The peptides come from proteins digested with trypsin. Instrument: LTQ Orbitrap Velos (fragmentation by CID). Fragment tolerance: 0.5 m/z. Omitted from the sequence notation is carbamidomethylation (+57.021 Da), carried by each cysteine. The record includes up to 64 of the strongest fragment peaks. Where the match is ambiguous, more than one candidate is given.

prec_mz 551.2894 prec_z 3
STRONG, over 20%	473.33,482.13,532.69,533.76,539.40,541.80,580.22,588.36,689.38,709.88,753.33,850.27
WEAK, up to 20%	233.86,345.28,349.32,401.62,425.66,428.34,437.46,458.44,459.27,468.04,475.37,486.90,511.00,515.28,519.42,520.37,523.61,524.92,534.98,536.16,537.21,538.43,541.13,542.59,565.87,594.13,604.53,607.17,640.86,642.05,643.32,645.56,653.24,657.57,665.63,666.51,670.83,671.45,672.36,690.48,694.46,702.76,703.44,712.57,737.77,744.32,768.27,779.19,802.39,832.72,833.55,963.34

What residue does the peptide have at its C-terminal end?
Lysine, K.

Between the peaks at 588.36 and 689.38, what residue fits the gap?
It works out to 101.02, which fits threonine (T) (residue mass 101.05).

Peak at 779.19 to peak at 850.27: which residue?
The spacing of 71.08 matches alanine (A), whose residue mass is 71.04.

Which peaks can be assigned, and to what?
588.36 (y5), 689.38 (y6 +T), 345.28 (y6^2+), 802.39 (y7 +I), 401.62 (y7^2+), 437.46 (y8^2+ +A), 712.57 (y13^2+), 607.17 (b5), 779.19 (b7 +GD), 850.27 (b8 +A), 425.66 (b8^2+), 963.34 (b9 +I), 482.13 (b9^2+), 532.69 (b10^2+ +T), 653.24 (b12^2+ +IQ), 709.88 (b13^2+ +L), 753.33 (b14^2+ +S), 428.34 (y8-H2O^2+), 703.44 (y13-H2O^2+), 473.33 (b9-H2O^2+), 580.22 (b11-H2O^2+), 744.32 (b14-H2O^2+), 523.61 (y10^2+ or b10-H2O^2+), 690.48 (y6 isotope)

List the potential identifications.
VENTYGDAITIQLSK
Estimated confidence: near certain
Also possible: none in contention

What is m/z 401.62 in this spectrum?
The ion y7^2+ gives the peak at m/z 401.62; it corresponds to the last 7 residues (ITIQLSK), charge 2+.